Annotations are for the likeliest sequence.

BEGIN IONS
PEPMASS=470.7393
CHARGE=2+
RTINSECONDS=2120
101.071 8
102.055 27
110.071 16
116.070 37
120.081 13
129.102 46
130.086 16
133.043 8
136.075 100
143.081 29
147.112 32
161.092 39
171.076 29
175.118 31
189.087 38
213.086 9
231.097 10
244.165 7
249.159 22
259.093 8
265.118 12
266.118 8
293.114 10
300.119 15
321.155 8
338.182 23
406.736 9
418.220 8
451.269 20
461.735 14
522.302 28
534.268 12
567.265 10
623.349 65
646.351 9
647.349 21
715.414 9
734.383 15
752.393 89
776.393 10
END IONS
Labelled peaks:
y1: 175.12
y2: 338.18
y3: 451.27
y4: 522.30
y5: 623.35
y6: 752.39
b2: 189.09
y2-NH3: 321.16
y6-H2O: 734.38
y7-H2O 2+: 418.22
b2-H2O: 171.08
b3-H2O: 300.12
a2: 161.09
precursor-H2O 2+: 461.74
internal TE-H2O: 213.09
internal TE: 231.10
Imm-E: 102.06
Imm-Y: 136.08
Match: STETALYR (confidence 0.99)
Theoretical neutral mass: 939.4662 Da | Error: -2.2 ppm | Intensity explained: 62% | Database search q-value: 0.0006 | From protein: peptidylprolyl isomerase (Fkbp8, G3H495) | Protein positions: 351-358 | Order not fixed by the main ion series: S1-T2

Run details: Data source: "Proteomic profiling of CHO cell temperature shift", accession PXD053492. The sample originates from Cricetulus griseus. Experimental condition: strain: CHO-K1 (monoclonal antibody producing); material: cells; medium: SFM-II; treatment: 37 °C (no shift). Proteins were proteolysed with trypsin. MS2 spectra: HCD, acquired on Orbitrap Eclipse.